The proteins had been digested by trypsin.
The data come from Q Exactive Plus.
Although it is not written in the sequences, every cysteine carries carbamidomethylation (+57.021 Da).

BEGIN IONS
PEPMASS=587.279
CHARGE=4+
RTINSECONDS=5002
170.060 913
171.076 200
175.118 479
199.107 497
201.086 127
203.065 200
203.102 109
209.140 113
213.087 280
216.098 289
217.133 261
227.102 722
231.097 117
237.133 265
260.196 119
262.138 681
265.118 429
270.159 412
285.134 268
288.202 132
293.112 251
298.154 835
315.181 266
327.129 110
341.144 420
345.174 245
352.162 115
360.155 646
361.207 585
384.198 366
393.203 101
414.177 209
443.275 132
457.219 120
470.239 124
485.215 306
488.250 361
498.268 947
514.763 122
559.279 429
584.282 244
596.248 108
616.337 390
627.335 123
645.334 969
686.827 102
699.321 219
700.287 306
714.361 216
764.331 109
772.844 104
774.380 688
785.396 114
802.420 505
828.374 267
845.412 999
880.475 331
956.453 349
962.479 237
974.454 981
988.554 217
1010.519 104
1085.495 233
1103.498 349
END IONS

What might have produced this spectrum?
WKKPFDPENTEEAEFHVDK
Estimated confidence: 99%
Other contenders: none

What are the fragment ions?
199.107 (internal PE-CO) | 201.086 (internal EA) | 203.102 (internal TE-CO) | 209.140 (internal HV-CO) | 213.087 (internal DP) | 216.098 (internal NT) | 227.102 (internal PE) | 231.097 (internal TE) | 237.133 (internal HV) | 262.138 (y2) | 285.134 (internal FH) | 298.154 (b2-NH3) | 315.181 (b2) | 341.144 (internal PEN) | 352.162 (internal HVD) | 360.155 (internal PFD) | 361.207 (y3) | 393.203 (b6-NH3^2) | 414.177 (internal EFH) | 443.275 (b3) | 485.215 (internal AEFH) | 488.250 (internal KPFD) | 498.268 (y4) | 514.763 (b8^2) | 645.334 (y5) | 686.827 (b11^2) | 700.287 (internal PFDPEN) | 764.331 (y13-NH3^2) | 772.844 (y13^2) | 774.380 (y6) | 785.396 (b6-NH3) | 802.420 (b6) | 845.412 (y7) | 956.453 (y8-H2O) | 974.454 (y8) | 1085.495 (y9-H2O) | 1103.498 (y9)

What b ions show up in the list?
b2, b3, b6, b8 and b11.

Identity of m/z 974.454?
m/z 974.454 corresponds to y8, i.e. the last 8 residues (EAEFHVDK), charge 1+.